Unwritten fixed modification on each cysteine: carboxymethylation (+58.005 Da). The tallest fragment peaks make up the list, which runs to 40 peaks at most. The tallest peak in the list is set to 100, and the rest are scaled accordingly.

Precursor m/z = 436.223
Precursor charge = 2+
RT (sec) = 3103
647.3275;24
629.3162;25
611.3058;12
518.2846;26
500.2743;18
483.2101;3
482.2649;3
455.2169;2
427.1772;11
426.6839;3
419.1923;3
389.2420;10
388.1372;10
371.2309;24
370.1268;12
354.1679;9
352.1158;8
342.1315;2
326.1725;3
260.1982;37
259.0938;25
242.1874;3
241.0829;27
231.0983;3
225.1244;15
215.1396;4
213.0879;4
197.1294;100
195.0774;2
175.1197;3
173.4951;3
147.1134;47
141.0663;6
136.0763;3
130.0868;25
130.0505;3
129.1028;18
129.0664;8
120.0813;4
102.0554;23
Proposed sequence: (-17.03)-QLEEEIK (confidence 98%)
Elemental formula: C38H62N8O15; Theoretical neutral mass: 870.4335 Da; Bond coverage: 5 of 6
Fragment ions: 102.0554: imm. E, 129.1028: y1-H2O+, 130.0868: y1-NH3+, 147.1134: y1+, 197.1294: a2+, 225.1244: b2+, 231.0983: int EE-CO, 241.0829: int EE-H2O, 242.1874: y2-H2O+, 259.0938: int EE, 260.1982: y2+, 326.1725: a3+, 354.1679: b3+, 370.1268: int EEE-H2O, 371.2309: y3-H2O+, 388.1372: int EEE, 389.2420: y3+, 455.2169: a4+, 483.2101: b4+, 500.2743: y4-H2O+, 518.2846: y4+, 629.3162: y5-H2O+, 647.3275: y5+

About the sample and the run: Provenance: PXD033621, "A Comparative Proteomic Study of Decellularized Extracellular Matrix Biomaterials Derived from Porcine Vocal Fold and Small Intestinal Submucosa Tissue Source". Organism: Sus scrofa. Sample conditions: material: vocal fold; treatment: decellularized. Enzymatic digestion was performed using trypsin. Tandem mass spectra were obtained on Orbitrap Fusion.